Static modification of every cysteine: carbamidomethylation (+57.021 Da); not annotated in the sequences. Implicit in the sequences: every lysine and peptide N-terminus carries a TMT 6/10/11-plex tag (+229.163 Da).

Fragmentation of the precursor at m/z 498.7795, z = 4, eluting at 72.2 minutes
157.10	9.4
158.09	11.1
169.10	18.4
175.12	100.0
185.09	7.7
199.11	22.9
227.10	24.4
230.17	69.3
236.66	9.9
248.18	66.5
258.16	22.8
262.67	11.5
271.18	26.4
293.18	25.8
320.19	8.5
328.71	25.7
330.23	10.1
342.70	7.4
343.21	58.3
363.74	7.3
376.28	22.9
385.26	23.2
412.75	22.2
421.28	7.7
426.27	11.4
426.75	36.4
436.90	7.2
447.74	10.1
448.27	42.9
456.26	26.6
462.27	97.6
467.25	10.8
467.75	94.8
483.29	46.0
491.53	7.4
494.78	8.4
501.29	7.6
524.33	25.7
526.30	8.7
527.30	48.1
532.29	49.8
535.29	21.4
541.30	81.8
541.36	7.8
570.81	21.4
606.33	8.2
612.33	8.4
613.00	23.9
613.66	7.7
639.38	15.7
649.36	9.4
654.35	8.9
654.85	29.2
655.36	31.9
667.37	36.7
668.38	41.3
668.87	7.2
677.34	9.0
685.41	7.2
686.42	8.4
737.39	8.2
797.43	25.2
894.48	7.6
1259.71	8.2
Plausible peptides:
1. GRGPSPAAASPEGSPLRR	good, 90%
Cleavages seen: 8 of 17; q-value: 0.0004; Species: Homo sapiens
Labelled peaks: y1 (175.12) | b8^2 (462.27) | b10^2 (541.30) | cleaved tag (230.17) | y6^2 (343.21) | b10-18^2 (532.29) | b3-17 (483.29) | y6-17 (668.38) | b5-17 (667.37) | b7^2 (426.75) | y13^2+i (655.36) | y13^2 (654.85) | y8^2 (456.26) | y4^2 (271.18) | y4-17 (524.33) | y7-17 (797.43) | internal PE (227.10) | internal PE-28 (199.11) | y11^2 (570.81) | y10^2 (535.29) | internal PA (169.10) | y4-17^2 (262.67) | b2-17 (426.27) | y1-17 (158.09) | y8-17^2 (447.74) | internal PS-28 (157.10) | b12^2 (654.35) | y12^2 (606.33) | y4 (541.36) | internal PS (185.09) | y8-17 (894.48) | b5^2 (342.70) | y6 (685.41) | y13^3 (436.90)

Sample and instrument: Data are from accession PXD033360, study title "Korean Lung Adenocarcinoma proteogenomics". The sample is from Homo sapiens. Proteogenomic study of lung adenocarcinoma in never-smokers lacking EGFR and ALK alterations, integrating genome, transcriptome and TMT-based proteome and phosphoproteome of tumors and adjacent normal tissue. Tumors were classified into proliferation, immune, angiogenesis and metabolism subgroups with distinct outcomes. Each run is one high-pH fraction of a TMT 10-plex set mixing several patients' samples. Recorded for this sample: material: lung tissue; clinical group: never-smoker lung adenocarcinoma without EGFR or ALK alteration; extract: tryptic peptides, high-pH reversed-phase fraction, global proteome; fraction: 6. Proteins were digested with trypsin. MS/MS on Q Exactive, fragmentation by HCD.